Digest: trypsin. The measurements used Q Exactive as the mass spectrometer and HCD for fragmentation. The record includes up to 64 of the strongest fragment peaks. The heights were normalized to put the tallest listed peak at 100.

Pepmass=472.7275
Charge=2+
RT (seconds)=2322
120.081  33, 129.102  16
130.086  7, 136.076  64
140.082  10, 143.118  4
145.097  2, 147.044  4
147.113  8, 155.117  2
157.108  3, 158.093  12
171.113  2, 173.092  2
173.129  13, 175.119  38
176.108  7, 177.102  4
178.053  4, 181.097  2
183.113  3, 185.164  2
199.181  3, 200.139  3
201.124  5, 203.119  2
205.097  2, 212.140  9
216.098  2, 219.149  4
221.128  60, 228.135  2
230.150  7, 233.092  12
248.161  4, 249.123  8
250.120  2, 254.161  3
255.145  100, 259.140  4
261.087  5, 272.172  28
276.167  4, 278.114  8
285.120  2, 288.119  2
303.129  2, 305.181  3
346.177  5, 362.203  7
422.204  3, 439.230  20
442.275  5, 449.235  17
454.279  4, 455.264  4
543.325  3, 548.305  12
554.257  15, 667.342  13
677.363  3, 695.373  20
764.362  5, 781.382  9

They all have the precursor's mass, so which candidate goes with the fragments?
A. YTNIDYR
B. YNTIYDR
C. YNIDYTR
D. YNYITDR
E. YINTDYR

Choice C (YNIDYTR).

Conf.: almost certain
Interpreted peaks:
mz,ion
175.119,y1
276.167,y2
439.230,y3
554.257,y4
667.342,y5
781.382,y6
278.114,b2
157.108,y1-H2O
158.093,y1-NH3
259.140,y2-NH3
422.204,y3-NH3
764.362,y6-NH3
261.087,b2-NH3
250.120,a2
136.076,imm. Y